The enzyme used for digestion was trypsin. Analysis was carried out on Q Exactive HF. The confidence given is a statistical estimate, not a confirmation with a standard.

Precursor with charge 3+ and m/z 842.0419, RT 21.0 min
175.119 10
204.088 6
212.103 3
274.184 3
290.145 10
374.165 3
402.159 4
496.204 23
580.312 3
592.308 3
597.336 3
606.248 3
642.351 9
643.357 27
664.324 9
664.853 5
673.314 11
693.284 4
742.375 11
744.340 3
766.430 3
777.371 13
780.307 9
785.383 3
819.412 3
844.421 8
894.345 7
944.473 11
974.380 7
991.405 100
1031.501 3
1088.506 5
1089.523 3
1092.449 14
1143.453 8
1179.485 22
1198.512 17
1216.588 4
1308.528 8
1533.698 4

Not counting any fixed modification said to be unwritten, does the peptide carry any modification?
None to report.

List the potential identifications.
LGDKDTNVTSGQESTPNSSNSDDR
P(correct): 99%
Other contenders: n/a

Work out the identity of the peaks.
175.119 [y1], 212.103 [int PN], 290.145 [y2], 374.165 [int TSGQ], 402.159 [int SGQE], 496.204 [y9++], 606.248 [y5], 673.314 [b13++], 693.284 [y6], 744.340 [b7], 780.307 [y7], 894.345 [y8], 944.473 [b9], 974.380 [y9-NH3], 991.405 [y9], 1031.501 [b10], 1088.506 [b11], 1092.449 [y10], 1179.485 [y11], 1216.588 [b12], 1308.528 [y12], 1533.698 [b15]

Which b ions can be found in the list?
b7, b9, b10, b11, b12, b13 and b15.

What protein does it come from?
Uncharacterized protein (A0A7M7HB69), residues 689 to 712; number of other genes with the same peptide: 9.

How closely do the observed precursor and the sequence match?
m/z (calc) = 842.0392; error = +3.2 ppm.

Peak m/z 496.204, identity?
m/z 496.204 is y9++: the last 9 residues (PNSSNSDDR), charge 2+.